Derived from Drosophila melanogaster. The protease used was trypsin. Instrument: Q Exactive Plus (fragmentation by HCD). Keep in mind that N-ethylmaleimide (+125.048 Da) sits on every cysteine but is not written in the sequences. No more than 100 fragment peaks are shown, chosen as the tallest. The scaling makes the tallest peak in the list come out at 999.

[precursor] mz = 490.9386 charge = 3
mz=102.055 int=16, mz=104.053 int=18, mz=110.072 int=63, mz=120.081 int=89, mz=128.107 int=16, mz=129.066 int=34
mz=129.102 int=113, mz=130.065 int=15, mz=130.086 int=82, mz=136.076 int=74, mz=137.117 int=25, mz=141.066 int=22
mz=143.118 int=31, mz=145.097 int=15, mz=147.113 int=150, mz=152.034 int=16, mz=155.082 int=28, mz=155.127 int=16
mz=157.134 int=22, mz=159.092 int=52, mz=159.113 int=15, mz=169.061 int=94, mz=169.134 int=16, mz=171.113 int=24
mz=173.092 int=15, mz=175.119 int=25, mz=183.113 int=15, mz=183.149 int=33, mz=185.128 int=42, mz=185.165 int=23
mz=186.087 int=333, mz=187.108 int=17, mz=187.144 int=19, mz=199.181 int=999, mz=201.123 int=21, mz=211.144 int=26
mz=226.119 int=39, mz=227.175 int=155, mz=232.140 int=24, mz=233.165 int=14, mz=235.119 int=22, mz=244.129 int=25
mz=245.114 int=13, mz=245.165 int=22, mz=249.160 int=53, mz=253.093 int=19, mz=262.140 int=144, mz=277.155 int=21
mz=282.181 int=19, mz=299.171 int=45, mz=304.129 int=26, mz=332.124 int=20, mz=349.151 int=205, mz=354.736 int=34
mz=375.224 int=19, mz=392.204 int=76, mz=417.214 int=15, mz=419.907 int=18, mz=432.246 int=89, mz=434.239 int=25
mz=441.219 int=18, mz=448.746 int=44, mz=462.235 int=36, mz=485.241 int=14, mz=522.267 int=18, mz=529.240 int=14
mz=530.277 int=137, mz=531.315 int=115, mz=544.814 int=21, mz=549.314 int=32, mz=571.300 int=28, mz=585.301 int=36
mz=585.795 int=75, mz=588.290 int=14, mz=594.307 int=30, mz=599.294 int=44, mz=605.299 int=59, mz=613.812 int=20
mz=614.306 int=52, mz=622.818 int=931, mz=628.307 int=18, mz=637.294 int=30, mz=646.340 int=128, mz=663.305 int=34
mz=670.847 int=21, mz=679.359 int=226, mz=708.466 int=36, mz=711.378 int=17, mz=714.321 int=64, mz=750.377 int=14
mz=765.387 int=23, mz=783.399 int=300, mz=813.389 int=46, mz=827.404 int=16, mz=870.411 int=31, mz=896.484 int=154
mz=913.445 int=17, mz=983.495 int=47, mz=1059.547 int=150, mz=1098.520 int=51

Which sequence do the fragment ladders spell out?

A precursor at m/z 490.9386 with charge 3+ means a neutral mass of 1469.794 Da.

y ladder as read from the C-terminus, with water plus a proton (19.018) as the base:
y1 147.113: +128.095 = K
y2 262.140: +115.027 = D
y3 375.224: +113.084 = L/I
y4 432.246: +57.022 = G
y5 531.315: +99.069 = V
y6 646.340: +115.025 = D
y7 783.399: +137.059 = H
y8 896.484: +113.085 = L/I
y9 1059.547: +163.063 = Y
Mass difference, last y ion to MH+: 411.25 = a gap (residues unknown)

Reading, N- to C-terminus: <gap 411.25>YLHDVGLDK (unresolved stretches are given as masses). Leu and Ile weigh the same, so both are written L.

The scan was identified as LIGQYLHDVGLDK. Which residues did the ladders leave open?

411.25 Da is LIGQ, whose residues add up to 411.248.
Its calculated mass is 1469.788 Da, and the precursor gives 1469.794.

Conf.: 99%
Matched peaks: a2 (199.181), y11²⁺ (622.818), internal GQ (186.087), y7 (783.399), y12²⁺ (679.359), internal GQY (349.151), b2 (227.175), y8 (896.484), y9 (1059.547), y1 (147.113), y2 (262.140), y9²⁺ (530.277), y6 (646.340), y5 (531.315), y1-H2O (129.102), y4 (432.246), y1-NH3 (130.086), y7²⁺ (392.204), y10-NH3²⁺ (585.795), Imm-Y (136.076), Imm-H (110.072), internal YL-CO (249.160), y11-NH3²⁺ (614.306), internal IGQ (299.171), y8²⁺ (448.746), b8-NH3²⁺ (462.235), y10-H2O²⁺ (585.301), internal IG-CO (143.118), y10²⁺ (594.307), y2-H2O (244.129), internal IG (171.113), y7-H2O (765.387), internal YL (277.155), y12-NH3²⁺ (670.847), y11-H2O²⁺ (613.812), y3 (375.224), internal HD (253.093), internal YLHD (529.240), y2-NH3 (245.114)